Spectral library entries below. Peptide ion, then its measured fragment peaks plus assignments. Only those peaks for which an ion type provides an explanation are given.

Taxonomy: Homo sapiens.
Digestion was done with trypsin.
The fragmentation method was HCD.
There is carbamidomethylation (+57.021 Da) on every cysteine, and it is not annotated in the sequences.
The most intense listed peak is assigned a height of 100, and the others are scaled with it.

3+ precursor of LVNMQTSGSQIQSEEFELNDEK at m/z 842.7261
101.071  28 <immonium Q>
120.081  100 <immonium F>
129.102  64 <y1-H2O+>
130.086  17 <y1-NH3+>
147.113  26 <y1+>
185.165  50 <a2+>
213.159  48 <b2+>
258.145  14 <y2-H2O+>
327.202  25 <b3+>
391.184  43 <y3+>
505.221  55 <y4+>
618.308  55 <y5+>
729.332  16 <y6-H2O+>
747.350  18 <y6+>
796.359  20 <y13-NH3++>
894.421  62 <y7+>
1023.458  50 <y8+>
1046.483  15 <b10+>
1152.520  22 <y9+>
1239.527  63 <y10+>
1350.558  47 <y11-NH3+>
Estimated confidence: secure, 99%

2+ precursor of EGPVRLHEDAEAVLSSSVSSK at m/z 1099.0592
110.072  4 <immonium H>
129.103  4 <y1-H2O+>
130.087  4 <y1-NH3+>
147.113  6 <y1+>
234.146  5 <y2+>
321.176  26 <y3+>
420.247  3 <y4+>
507.282  6 <y5+>
594.311  6 <y6+>
652.819  14 <b12++>
681.338  25 <y7+>
693.344  4 <b13-H2O++>
702.351  20 <b13++>
758.888  6 <b14++>
776.406  3 <y8-H2O+>
789.446  4 <b7+>
793.907  6 <b15-NH3++>
794.423  21 <y8+>
880.916  6 <b17-NH3++>
929.957  11 <b18-H2O++>
964.522  5 <y10+>
973.982  4 <b19-NH3++>
1017.002  5 <b20-H2O++>
1033.520  19 <b9+>
1034.536  33 <y20++>
1090.062  64 <precursor-H2O++>
1090.553  100 <precursor-NH3++>
1164.608  13 <y12+>
1233.606  6 <b11+>
1304.604  11 <b12+>
1403.687  16 <b13+>
1516.768  7 <b14+>
Estimated confidence: secure, 99%